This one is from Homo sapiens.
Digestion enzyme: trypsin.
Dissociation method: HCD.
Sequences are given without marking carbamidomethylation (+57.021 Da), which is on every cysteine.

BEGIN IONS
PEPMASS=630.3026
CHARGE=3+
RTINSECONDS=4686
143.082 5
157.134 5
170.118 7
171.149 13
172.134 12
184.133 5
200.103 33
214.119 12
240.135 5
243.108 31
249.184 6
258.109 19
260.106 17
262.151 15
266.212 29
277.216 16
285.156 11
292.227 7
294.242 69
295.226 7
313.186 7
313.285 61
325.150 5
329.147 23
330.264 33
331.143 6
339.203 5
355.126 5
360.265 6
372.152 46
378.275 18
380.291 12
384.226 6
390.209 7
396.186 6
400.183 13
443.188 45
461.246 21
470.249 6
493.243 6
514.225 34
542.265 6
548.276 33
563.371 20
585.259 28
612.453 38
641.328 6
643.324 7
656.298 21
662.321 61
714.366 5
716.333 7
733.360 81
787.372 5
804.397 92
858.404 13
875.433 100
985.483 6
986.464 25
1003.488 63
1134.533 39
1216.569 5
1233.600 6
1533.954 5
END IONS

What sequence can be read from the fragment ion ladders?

With a charge of 3+, the precursor at m/z 630.3026 amounts to 1887.886 Da as a neutral molecule.

y fragments, read from the C-terminus, starting with one water and one proton (19.018):
y2 262.151: +243.133 = maybe D + K, or R + S; order not shown
y3 390.209: +128.058 = Q
y4 461.246: +71.037 = A
y5 548.276: +87.030 = S
y6 662.321: +114.045 = N
y7 733.360: +71.039 = A
y8 804.397: +71.037 = A
y9 875.433: +71.036 = A
y10 1003.488: +128.055 = Q
y11 1134.533: +131.045 = M
y12 1233.600: +99.067 = V
From the last y ion to the whole peptide (MH+): 655.29 = residues left unassigned

b series, N-terminal residue first, counted from a proton (1.007):
b2 243.108: +242.101 = maybe N + Q; order not shown
b3 372.152: +129.044 = E
b4 443.188: +71.036 = A
b5 514.225: +71.037 = A
b6 585.259: +71.034 = A
b7 656.298: +71.039 = A

From these steps alone: (242.101 Da)EAAAAVMQAAANSAQ(243.133 Da).

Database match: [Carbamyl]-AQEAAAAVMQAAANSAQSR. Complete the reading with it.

The gap of 242.101 is [Carbamyl]-AQ, calculated 242.102.
The gap of 243.133 is SR, calculated 243.133.
Its calculated mass is 1887.886 Da, and the precursor gives 1887.886.

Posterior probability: 0.99
Peak identities:
| m/z | ion |
|---|---|
| 143.082 | int AA |
| 200.103 | int QA |
| 214.119 | int AAA |
| 243.108 | b2 |
| 258.109 | int QE |
| 260.106 | int MQ |
| 262.151 | y2 |
| 285.156 | int AAAA |
| 313.186 | int AAAV |
| 329.147 | int QEA |
| 331.143 | int MQA |
| 355.126 | b3-NH3 |
| 372.152 | b3 |
| 390.209 | y3 |
| 400.183 | int QEAA |
| 443.188 | b4 |
| 461.246 | y4 |
| 493.243 | y10-H2O^2+ |
| 514.225 | b5 |
| 548.276 | y5 |
| 585.259 | b6 |
| 656.298 | b7 |
| 662.321 | y6 |
| 716.333 | y7-NH3 |
| 733.360 | y7 |
| 787.372 | y8-NH3 |
| 804.397 | y8 |
| 858.404 | y9-NH3 |
| 875.433 | y9 |
| 985.483 | y10-H2O |
| 986.464 | y10-NH3 |
| 1003.488 | y10 |
| 1134.533 | y11 |
| 1216.569 | y12-NH3 |
| 1233.600 | y12 |